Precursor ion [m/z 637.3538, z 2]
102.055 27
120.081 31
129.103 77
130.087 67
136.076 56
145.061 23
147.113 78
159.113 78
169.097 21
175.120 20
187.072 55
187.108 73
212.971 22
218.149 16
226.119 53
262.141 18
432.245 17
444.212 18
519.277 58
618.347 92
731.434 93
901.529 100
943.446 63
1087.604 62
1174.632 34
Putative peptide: VSGEGLIVSAVDK [very strong, 99%]
Explained intensity: 82%
Bond coverage: 9 of 12
Residues whose order the peaks leave open: G3-E4, G5-L6, A10-V11
Ions assigned:
mz,ion
102.055,Imm-E
129.103,y1-H2O
130.087,y1-NH3
145.061,internal SG
147.113,y1
159.113,a2
169.097,b2-H2O
187.072,internal GE
187.108,b2
226.119,b3-H2O
262.141,y2
432.245,y4
519.277,y5
618.347,y6
731.434,y7
901.529,y9
1087.604,y11
1174.632,y12

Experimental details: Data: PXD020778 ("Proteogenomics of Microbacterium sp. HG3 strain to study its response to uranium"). Organism: Microbacterium sp. Sample conditions: strain: HG3. The enzyme used for digestion was trypsin. MS used: Q Exactive HF.